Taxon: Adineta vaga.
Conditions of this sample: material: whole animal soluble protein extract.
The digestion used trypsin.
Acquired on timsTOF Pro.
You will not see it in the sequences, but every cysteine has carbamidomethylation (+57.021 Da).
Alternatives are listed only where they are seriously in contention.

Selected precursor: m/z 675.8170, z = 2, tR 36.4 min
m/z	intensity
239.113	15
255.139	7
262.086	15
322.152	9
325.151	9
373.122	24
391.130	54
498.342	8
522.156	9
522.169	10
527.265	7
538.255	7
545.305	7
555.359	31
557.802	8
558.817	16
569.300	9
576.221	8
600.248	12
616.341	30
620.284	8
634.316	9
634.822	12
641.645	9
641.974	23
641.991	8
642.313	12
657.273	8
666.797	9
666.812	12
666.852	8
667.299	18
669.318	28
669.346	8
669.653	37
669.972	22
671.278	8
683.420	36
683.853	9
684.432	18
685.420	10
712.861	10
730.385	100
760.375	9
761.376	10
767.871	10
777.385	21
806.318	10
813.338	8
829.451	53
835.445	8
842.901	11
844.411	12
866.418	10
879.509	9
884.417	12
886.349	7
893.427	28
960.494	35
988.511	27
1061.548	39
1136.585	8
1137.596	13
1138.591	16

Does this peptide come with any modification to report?
None to report.

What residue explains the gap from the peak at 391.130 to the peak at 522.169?
The spacing of 131.039 matches methionine (M), whose residue mass is 131.040.

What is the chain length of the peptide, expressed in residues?
It has 12 residues.

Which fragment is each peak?
- y5, 545.305
- y6, 616.341
- y7, 730.385
- y8, 829.451
- y9, 960.494
- y10, 1061.548
- b3, 391.130
- b4, 522.169
- b7, 806.318
- b3-H2O, 373.122
- a2, 262.086
- precursor-H2O^2+, 666.812
- precursor-NH3^2+, 667.299

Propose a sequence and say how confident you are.
CETMVNAEALGR, very strong, 99%